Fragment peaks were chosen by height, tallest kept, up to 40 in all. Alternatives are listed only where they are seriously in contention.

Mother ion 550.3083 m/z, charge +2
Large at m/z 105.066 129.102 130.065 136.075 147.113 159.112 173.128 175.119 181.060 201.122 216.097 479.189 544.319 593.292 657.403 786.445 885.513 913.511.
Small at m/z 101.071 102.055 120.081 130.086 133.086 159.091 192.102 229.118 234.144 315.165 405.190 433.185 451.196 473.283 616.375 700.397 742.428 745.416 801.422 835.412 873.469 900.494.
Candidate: SVGGVVIDTPR, probability 0.90
Molecular formula: C47H82N14O16
Calculated mass: 1098.6033 Da
Backbone bonds with an ion: 3 of 10
Order taken from the database: S1-V2, G3-V5, V6-P10
Ions assigned: y1 175.119 | y6 700.397 | y9 913.511 | a2 159.112

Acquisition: Sampled organism(s): Vibrio cholerae O1 biovar El Tor str. N16961. Experimental condition: material: cell lysate immunoprecipitate; genotype: wild type with empty vector control; treatment: anti-FLAG pull-down; medium: LB; time: mid-log phase. Proteins were subjected to digestion with trypsin. Setup: Q Exactive Plus, HCD.